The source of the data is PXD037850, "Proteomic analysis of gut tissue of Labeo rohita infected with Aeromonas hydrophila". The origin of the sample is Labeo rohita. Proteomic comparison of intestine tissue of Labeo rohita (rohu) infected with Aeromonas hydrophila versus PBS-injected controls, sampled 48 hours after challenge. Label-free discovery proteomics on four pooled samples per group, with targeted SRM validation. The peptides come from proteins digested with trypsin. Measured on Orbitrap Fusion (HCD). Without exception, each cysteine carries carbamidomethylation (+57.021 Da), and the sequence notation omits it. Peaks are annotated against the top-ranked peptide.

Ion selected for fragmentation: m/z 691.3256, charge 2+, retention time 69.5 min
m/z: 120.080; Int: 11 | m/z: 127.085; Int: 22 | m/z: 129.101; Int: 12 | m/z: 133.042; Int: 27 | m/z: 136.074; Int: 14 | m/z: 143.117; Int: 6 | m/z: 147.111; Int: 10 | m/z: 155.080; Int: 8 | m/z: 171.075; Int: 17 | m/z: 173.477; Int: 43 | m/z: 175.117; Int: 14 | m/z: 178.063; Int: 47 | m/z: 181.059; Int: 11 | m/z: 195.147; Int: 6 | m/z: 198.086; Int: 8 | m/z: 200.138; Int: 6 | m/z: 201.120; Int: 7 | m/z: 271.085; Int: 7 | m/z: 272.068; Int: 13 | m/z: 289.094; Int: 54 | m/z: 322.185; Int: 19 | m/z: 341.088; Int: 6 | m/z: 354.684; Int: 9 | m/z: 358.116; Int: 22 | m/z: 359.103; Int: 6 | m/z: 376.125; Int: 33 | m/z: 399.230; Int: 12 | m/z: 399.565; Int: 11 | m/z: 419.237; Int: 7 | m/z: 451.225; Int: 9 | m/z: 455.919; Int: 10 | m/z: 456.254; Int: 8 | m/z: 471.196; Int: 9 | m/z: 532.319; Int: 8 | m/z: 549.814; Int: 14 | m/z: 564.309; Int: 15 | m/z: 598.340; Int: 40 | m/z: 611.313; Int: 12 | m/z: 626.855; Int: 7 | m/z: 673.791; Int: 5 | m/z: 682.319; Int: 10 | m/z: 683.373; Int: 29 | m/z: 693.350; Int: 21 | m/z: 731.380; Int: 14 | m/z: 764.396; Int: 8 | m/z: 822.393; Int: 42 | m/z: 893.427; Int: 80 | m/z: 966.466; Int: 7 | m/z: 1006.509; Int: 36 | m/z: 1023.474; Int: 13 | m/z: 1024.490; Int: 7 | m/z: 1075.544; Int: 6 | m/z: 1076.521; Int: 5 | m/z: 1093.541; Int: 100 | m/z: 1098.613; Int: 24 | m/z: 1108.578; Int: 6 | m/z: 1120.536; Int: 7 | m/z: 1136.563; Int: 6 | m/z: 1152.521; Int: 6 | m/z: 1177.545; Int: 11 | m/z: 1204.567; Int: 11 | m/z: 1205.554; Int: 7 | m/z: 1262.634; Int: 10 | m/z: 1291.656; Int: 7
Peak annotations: 175.12 -> y1 +R; 322.19 -> y2 +F; 451.23 -> y3 +E; 564.31 -> y4 +L; 693.35 -> y5 +E; 822.39 -> y6 +E; 893.43 -> y7 +A; 1006.51 -> y8 +L; 1093.54 -> y9 +S; 289.09 -> b2 +CQ; 376.13 -> b3 +S; 1076.52 -> y9-NH3; 1204.57 -> y10-NH3; 271.09 -> b2-H2O; 272.07 -> b2-NH3; 358.12 -> b3-H2O; 359.10 -> b3-NH3; 471.20 -> b4-H2O; 133.04 -> a1; 682.32 -> precursor-H2O++; 201.12 -> internal SL; 120.08 -> imm(F)
Ranking:
- CQSLAEELEFR, 99%
Molecular formula: C58H92N16O21S
Calculated monoisotopic mass: 1380.6344 Da
Mass error: +1.7 ppm
Explained intensity: 51%
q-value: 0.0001
Measured neutral mass: 1380.637 Da